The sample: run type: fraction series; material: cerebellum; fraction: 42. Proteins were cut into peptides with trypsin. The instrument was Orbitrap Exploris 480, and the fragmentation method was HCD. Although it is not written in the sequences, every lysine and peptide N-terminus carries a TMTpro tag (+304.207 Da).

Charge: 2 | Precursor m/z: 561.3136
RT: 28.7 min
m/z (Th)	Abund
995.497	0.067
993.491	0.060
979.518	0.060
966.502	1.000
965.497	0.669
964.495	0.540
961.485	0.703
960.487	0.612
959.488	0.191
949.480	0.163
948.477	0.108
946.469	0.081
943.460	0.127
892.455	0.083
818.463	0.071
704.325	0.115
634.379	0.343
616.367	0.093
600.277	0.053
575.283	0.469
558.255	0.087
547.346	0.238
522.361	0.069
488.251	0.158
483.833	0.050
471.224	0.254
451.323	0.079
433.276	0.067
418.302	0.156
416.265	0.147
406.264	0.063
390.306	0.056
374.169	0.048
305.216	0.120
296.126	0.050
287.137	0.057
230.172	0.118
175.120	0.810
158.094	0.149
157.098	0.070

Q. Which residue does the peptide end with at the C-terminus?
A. Arginine, written R.

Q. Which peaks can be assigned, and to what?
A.
158.09  y1-NH3
175.12  y1
287.14  y2-NH3
305.22  whole tag
374.17  y3-NH3
390.31  a1
418.30  b1
471.22  y4-NH3
488.25  y4
547.35  b2
558.26  y5-NH3
575.28  y5
616.37  b3-H2O
634.38  b3
704.33  y6
818.46  b5

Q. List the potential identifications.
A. LESPSER, probability 0.99

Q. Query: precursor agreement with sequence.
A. Theoretical m/z 561.3097; mass error +6.9 ppm.

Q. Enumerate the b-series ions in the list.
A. b1, b2, b3 and b5.

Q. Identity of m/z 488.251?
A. That's y4 at m/z 488.251, in other words the last 4 residues (PSER), charge 1+.

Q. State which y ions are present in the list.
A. y1, y4, y5 and y6.